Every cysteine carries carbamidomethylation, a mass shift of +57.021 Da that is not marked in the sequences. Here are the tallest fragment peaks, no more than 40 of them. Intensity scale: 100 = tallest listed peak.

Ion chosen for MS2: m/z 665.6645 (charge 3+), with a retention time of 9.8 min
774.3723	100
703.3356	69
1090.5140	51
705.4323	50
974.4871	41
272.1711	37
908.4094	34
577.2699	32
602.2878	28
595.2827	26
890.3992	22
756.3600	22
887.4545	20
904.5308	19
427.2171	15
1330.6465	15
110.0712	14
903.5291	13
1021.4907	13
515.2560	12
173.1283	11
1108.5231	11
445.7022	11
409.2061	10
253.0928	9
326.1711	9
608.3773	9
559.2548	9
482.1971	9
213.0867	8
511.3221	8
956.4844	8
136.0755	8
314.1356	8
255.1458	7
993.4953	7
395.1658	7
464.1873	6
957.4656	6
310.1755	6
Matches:
1) EQHSLPDTLSIATSNEPR	99%
Modified residues: none
Elemental formula: C83H135N25O32
Calculated monoisotopic mass: 1993.9705 Da
Precursor error: +0.6 ppm
Measured neutral mass: 1993.972 Da
Peak assignments: 272.1711 -> y2, 515.2560 -> y4, 602.2878 -> y5, 703.3356 -> y6, 774.3723 -> y7, 887.4545 -> y8, 974.4871 -> y9, 395.1658 -> b3, 482.1971 -> b4, 595.2827 -> b5, 908.4094 -> b8, 1021.4907 -> b9, 1108.5231 -> b10, 255.1458 -> y2-NH3, 756.3600 -> y7-H2O, 956.4844 -> y9-H2O, 957.4656 -> y9-NH3, 464.1873 -> b4-H2O, 577.2699 -> b5-H2O, 890.3992 -> b8-H2O, 445.7022 -> b8-H2O^2+, 1090.5140 -> b10-H2O, 993.4953 -> a9, 213.0867 -> internal PD, 314.1356 -> internal PDT, 326.1711 -> internal LPD, 427.2171 -> internal LPDT, 110.0712 -> Imm-H

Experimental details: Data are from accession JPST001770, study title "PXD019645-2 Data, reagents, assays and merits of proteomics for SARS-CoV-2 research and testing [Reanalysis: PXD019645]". Cleavage enzyme: trypsin. The data come from Orbitrap Fusion Lumos.